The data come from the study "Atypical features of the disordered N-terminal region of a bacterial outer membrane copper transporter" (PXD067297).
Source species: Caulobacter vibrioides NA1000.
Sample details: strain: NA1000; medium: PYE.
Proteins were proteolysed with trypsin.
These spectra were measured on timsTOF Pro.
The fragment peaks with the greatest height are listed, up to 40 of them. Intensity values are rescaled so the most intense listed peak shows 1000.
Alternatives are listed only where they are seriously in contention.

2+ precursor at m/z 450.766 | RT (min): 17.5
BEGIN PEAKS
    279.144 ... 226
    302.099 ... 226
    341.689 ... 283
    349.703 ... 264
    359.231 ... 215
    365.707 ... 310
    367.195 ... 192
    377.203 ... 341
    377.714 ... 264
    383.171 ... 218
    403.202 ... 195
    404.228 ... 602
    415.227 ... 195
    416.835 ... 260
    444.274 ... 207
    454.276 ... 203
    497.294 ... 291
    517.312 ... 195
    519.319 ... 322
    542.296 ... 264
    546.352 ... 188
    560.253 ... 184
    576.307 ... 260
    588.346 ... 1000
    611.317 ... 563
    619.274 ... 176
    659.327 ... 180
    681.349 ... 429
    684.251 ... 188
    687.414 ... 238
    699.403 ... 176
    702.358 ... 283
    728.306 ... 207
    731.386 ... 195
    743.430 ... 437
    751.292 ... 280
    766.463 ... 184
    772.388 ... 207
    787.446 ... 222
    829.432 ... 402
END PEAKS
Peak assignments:
  349.70 y7-H2O 2+
  367.20 b4-NH3
  404.23 y4
  517.31 y5
  588.35 y6
  787.45 y8
Best hit: LAQALASAR
ID confidence: 98%
Modifications: none | Chemical formula: C38H69N13O12 | Share of listed intensity explained: 22% | Taxon: Caulobacter vibrioides | Neutral mass: 899.517 Da | Order taken from the database: A2-Q3, A6-R9